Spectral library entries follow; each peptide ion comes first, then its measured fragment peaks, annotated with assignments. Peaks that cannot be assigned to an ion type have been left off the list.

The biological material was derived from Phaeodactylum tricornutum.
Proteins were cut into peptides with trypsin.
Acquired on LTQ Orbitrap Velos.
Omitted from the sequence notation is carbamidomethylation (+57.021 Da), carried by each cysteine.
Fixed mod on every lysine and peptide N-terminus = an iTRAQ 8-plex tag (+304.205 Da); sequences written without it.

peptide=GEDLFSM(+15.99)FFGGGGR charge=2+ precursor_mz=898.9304
112.087(10) imm. R-NH3
158.092(13) y1-NH3+
175.119(24) y1+
272.135(9) y3-NH3+
289.161(7) y3+
305.210(7) intact tag
329.156(7) y4-NH3+
346.183(17) y4+
362.231(39) b1+
386.177(16) y5-NH3+
403.205(17) y5+
463.279(12) a2+
491.274(22) b2+
533.251(10) y6-NH3+
550.271(15) y6+
606.301(100) b3+
680.320(10) y7-NH3+
691.389(8) a4+
697.340(22) y7+
719.384(34) b4+
780.375(18) y8-CH4SO+
838.462(11) a5+
866.452(18) b5+
866.933(31) prec-CH4SO++
935.473(11) b6-H2O+
953.490(14) b6+
1014.480(29) y10-CH4SO+
1036.518(8) b7-CH4SO+
1127.562(64) y11-CH4SO+
1242.588(20) y12-CH4SO+
Reliability: 99%